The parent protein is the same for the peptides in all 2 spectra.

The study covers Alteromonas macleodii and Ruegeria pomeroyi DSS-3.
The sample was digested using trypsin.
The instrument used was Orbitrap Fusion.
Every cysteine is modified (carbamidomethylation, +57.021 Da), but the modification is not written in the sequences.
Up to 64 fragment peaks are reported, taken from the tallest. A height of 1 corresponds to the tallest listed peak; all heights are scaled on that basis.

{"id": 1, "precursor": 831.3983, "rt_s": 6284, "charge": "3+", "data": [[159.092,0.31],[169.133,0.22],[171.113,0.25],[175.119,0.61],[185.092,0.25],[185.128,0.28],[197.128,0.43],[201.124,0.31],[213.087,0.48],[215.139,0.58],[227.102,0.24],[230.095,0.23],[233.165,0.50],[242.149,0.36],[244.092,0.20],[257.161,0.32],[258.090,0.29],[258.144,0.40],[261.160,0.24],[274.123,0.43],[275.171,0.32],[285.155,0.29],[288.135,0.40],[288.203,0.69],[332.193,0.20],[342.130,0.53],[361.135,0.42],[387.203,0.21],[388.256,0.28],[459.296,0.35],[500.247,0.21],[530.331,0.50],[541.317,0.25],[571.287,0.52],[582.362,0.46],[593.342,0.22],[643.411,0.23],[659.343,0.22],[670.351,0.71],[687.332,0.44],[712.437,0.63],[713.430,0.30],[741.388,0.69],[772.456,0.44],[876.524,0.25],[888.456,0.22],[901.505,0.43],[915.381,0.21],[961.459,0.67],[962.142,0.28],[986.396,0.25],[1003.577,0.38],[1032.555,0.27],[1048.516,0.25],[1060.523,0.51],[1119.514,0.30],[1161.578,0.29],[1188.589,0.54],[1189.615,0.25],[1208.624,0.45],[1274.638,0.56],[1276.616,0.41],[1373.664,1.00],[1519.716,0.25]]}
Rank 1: AGKDGAAVAFCAPDEMEELAAIQK
Confidence: 0.99
Peak assignments: 242.149 (internal-AAV); 244.092 (internal-DGA); 257.161 (b3); 258.144 (y2-NH3); 275.171 (y2); 342.130 (internal-PDE); 388.256 (y3); 459.296 (y4); 500.247 (b6); 530.331 (y5); 571.287 (b7); 643.411 (y6); 670.351 (b8); 687.332 (y12++); 741.388 (b9); 772.456 (y7); 888.456 (b10); 901.505 (y8); 961.459 (y17++); 1032.555 (y9); 1119.514 (b12); 1161.578 (y10); 1276.616 (y11); 1373.664 (y12)

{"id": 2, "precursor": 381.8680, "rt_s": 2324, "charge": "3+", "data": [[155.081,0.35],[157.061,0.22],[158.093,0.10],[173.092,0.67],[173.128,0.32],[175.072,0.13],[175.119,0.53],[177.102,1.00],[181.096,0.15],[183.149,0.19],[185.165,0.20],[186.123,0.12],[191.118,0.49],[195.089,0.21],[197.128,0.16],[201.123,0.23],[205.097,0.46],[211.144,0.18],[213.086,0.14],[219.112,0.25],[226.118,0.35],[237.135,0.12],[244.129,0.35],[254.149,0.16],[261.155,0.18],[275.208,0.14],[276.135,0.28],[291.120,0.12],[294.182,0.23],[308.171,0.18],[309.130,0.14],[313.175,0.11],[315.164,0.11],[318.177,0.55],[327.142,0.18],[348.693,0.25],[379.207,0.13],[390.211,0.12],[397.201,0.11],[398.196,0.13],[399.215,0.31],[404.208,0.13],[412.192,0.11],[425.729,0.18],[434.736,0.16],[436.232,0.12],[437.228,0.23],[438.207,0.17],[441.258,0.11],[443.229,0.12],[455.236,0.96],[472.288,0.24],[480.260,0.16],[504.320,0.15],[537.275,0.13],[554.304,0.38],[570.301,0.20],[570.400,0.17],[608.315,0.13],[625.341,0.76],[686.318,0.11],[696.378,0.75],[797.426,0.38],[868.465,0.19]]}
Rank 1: AGFATAAVHGNK
Confidence: 0.99
Peak assignments: 244.129 (y2-NH3); 261.155 (y2); 276.135 (b3); 308.171 (internal-AVH); 309.130 (internal-HGN); 313.175 (y6++); 315.164 (internal-ATAA); 318.177 (y3); 348.693 (y7++); 379.207 (internal-AAVH); 390.211 (y8-H2O++); 399.215 (y8++); 425.729 (y9-H2O++); 434.736 (y9++); 437.228 (y4-H2O); 438.207 (y4-NH3); 455.236 (y4); 537.275 (y5-NH3); 554.304 (y5); 608.315 (y6-NH3); 625.341 (y6); 696.378 (y7); 797.426 (y8); 868.465 (y9)

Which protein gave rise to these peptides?
RNA helicase (SPO2478, V5UYF4, Ruegeria pomeroyi).

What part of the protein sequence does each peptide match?
AGFATAAVHGNK (268-279), AGKDGAAVAFCAPDEMEELAAIQK (339-362).

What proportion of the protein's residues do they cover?
36 of the 420 residues, or 9%.